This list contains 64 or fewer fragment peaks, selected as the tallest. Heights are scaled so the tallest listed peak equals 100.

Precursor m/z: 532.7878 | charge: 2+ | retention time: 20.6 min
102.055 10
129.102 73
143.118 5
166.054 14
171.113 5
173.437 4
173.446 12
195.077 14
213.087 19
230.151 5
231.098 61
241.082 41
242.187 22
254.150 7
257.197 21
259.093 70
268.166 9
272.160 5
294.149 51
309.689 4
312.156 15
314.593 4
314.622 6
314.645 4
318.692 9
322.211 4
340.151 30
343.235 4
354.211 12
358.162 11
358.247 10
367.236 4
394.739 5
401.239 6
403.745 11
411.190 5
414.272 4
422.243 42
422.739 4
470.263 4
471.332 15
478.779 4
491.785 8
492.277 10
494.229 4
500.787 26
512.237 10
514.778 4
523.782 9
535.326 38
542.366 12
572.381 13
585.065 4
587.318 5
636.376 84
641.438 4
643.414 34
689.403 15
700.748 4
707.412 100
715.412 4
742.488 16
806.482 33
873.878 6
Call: EEVATLKKM[+15.9949]
Conf.: firm, 99%
Alternative assignments: -
Mods: oxidation on M9
Chemical formula: C45H81N11O16S
Precursor error: +2.5 ppm
Explained intensity: 78%
Cleavages seen: 7 of 8
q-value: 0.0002
Species: Homo sapiens
Precursor neutral mass: 1063.561 Da
Stretches of unproven order: none
Ions assigned: [(102.055, "a(1)"), (143.118, "internal VA-CO"), (166.054, "y(1)"), (171.113, "internal VA"), (230.151, "y(2)-CH4SO"), (231.098, "a(2)"), (241.082, "b(2)-H2O"), (242.187, "internal LK"), (254.150, "internal VAT-H2O"), (257.197, "internal KK"), (259.093, "b(2)"), (268.166, "y(4)++"), (272.160, "internal VAT"), (294.149, "y(2)"), (309.689, "y(5)-H2O++"), (318.692, "y(5)++"), (322.211, "y(6)-CH4SO++"), (340.151, "b(3)-H2O"), (343.235, "internal TLK"), (354.211, "y(6)++"), (358.162, "b(3)"), (358.247, "y(3)-CH4SO"), (394.739, "y(7)-H2O++"), (403.745, "y(7)++"), (411.190, "b(4)-H2O"), (414.272, "internal ATLK"), (422.243, "y(3)"), (471.332, "y(4)-CH4SO"), (500.787, "p-CH4SO++"), (512.237, "b(5)-H2O"), (523.782, "p-H2O++"), (535.326, "y(4)"), (572.381, "y(5)-CH4SO"), (636.376, "y(5)"), (643.414, "y(6)-CH4SO"), (689.403, "y(6)-H2O"), (707.412, "y(6)"), (742.488, "y(7)-CH4SO"), (806.482, "y(7)")]

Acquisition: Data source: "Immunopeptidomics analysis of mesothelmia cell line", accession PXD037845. The material is from Homo sapiens. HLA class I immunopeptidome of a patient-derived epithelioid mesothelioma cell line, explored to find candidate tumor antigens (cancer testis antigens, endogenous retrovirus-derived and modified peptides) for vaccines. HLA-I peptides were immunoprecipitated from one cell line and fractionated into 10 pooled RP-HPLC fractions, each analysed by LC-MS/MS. Protease treatment was omitted before the peptides were measured. The spectra were recorded on Orbitrap Fusion.